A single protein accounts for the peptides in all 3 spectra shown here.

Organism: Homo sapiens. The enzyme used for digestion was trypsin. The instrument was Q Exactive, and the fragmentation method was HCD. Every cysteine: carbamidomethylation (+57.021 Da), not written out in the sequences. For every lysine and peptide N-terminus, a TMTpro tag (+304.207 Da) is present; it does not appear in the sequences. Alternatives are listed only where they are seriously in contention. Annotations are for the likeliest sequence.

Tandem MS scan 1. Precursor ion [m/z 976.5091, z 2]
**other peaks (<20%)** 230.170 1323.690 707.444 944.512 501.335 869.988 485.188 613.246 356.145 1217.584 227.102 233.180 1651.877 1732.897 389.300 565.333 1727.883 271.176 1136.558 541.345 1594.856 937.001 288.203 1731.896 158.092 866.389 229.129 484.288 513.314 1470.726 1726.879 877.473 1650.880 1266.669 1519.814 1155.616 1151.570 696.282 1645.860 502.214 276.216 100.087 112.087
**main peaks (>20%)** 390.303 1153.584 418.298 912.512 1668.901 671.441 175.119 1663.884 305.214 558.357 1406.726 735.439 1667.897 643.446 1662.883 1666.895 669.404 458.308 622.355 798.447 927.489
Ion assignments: 390.303 is a1, 1153.584 is y10-64, 418.298 is b1, 671.441 is b4-64, 175.119 is y1, 305.214 is cleaved tag, 558.357 is b3-64, 735.439 is b4, 669.404 is y6-64, 458.308 is y4, 622.355 is b3, 798.447 is y7-64, 927.489 is y8-64, 1323.690 is y12-64, 707.444 is a4, 944.512 is precursor-64^2, 501.335 is b2-64, 485.188 is PEEE internal, 613.246 is PEEEQ internal, 356.145 is PEE internal, 1217.584 is y10, 565.333 is b2, 271.176 is y2-17, 541.345 is y5-64, 288.203 is y2, 158.092 is y1-17, 1470.726 is y13-64, 1266.669 is y11-64, 1155.616 is b8-64, 112.087 is Imm-R-17
Interpretation: IM[Oxidation]GIPEEEQM[Oxidation]GLLR (0.99)

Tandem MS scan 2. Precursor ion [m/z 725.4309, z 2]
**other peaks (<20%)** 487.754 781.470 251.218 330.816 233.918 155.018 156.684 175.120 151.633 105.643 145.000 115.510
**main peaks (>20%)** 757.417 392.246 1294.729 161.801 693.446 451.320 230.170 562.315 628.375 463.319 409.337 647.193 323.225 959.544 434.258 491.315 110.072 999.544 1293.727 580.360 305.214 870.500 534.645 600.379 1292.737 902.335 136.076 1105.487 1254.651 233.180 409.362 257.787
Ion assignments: 757.417 is b4, 392.246 is b1, 693.446 is y3, 451.320 is y1, 628.375 is b3, 463.319 is a2, 959.544 is y5, 491.315 is b2, 110.072 is Imm-H, 999.544 is b6, 580.360 is y2, 305.214 is cleaved tag, 870.500 is b5, 600.379 is a3
Interpretation: SVHELEK (0.99)

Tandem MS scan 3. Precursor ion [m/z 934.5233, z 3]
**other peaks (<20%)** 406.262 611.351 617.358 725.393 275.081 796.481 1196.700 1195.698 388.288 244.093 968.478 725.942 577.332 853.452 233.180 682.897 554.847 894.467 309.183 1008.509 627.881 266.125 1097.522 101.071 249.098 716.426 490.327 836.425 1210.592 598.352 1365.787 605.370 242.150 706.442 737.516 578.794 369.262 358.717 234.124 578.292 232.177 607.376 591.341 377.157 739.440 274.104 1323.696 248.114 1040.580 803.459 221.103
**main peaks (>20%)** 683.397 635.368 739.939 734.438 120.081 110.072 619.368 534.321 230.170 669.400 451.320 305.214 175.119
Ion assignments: 683.397 is b6^2, 739.939 is b7^2, 619.368 is b5^2, 451.320 is y1, 305.214 is cleaved tag, 611.351 is y2, 725.393 is y3, 796.481 is b8^2, 968.478 is y5, 853.452 is y4, 554.847 is b4^2, 1097.522 is y6, 101.071 is Imm-Q, 490.327 is b3^2, 836.425 is y4-17, 1365.787 is b6, 737.516 is b1, 369.262 is b1^2, 1323.696 is y8
Interpretation: KLEEEQIILEDQNCK (0.99)

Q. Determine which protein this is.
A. Myosin-9 (MYH9, P35579).